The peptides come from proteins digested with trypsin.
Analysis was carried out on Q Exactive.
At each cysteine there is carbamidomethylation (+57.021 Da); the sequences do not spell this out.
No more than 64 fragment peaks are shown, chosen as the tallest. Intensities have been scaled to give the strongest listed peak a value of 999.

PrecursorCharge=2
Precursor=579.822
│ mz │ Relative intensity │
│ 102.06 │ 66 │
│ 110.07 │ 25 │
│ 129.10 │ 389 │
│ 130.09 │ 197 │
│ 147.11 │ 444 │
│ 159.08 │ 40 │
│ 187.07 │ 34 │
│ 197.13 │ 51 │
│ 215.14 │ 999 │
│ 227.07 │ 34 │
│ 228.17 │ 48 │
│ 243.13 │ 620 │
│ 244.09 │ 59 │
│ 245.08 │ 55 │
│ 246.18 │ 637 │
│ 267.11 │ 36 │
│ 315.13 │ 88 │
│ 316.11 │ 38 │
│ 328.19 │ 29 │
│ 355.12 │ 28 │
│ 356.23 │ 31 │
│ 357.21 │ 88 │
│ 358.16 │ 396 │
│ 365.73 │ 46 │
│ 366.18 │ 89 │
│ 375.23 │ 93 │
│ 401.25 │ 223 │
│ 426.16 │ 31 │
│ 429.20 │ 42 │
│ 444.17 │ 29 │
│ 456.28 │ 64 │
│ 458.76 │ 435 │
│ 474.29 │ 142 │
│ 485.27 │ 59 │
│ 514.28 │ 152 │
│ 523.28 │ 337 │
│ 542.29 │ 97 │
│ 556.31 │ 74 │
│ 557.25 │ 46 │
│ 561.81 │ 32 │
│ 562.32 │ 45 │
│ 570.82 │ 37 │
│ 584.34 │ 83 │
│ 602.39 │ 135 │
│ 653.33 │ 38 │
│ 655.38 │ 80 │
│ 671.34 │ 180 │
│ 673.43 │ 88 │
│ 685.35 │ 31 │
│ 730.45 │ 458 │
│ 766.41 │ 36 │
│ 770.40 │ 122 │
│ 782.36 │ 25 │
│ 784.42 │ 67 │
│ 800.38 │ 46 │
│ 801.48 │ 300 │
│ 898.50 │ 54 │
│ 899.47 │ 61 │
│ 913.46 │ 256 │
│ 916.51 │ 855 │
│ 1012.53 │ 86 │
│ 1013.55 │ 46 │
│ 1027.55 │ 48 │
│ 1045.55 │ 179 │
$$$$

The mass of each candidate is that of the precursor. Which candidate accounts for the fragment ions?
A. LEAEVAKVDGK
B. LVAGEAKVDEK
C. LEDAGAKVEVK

C, i.e. LEDAGAKVEVK. Matched b and y ions by option: 7 for A, 4 for B and 21 for C.

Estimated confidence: confident, 99%
What each peak is:
102.06 → Imm-E
129.10 → y1-H2O
130.09 → y1-NH3
147.11 → y1
159.08 → internal DA-CO
187.07 → internal DA
215.14 → a2
227.07 → internal ED-H2O
228.17 → y2-H2O
243.13 → b2
244.09 → internal DAG
245.08 → internal ED
246.18 → y2
315.13 → internal DAGA
316.11 → internal EDA
356.23 → internal GAKV
357.21 → y3-H2O
358.16 → b3
365.73 → y7²⁺
375.23 → y3
401.25 → y8²⁺
429.20 → b4
456.28 → y4-H2O
458.76 → y9²⁺
474.29 → y4
514.28 → y10-H2O²⁺
523.28 → y10²⁺
570.82 → prec-H2O²⁺
602.39 → y5
673.43 → y6
685.35 → b7
730.45 → y7
766.41 → b8-H2O
784.42 → b8
801.48 → y8
898.50 → y9-H2O
913.46 → b9
916.51 → y9
1012.53 → b10
1027.55 → y10-H2O
1045.55 → y10